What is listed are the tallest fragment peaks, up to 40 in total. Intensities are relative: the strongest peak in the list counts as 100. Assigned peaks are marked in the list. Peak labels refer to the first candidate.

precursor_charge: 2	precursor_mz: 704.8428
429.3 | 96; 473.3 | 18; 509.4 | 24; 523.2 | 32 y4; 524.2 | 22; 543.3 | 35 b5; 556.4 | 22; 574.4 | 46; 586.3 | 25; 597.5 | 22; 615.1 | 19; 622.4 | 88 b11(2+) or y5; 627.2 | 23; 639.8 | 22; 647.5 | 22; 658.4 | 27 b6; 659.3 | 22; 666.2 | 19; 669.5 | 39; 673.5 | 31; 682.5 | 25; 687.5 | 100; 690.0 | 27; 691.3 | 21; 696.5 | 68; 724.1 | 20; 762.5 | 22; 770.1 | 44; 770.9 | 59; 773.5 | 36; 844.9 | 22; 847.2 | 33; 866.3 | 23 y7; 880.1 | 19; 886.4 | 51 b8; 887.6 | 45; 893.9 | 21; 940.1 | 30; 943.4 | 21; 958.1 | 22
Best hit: MKGLIDEVNQDF, moderate, 80%
Measured neutral mass: 1407.671 Da

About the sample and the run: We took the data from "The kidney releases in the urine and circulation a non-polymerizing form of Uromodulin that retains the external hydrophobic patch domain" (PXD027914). The biological source of the sample is Homo sapiens. The peptides result from digestion with chymotrypsin. Tandem mass spectra were obtained by CID. The fragment scans are low resolution (about ±0.5 m/z).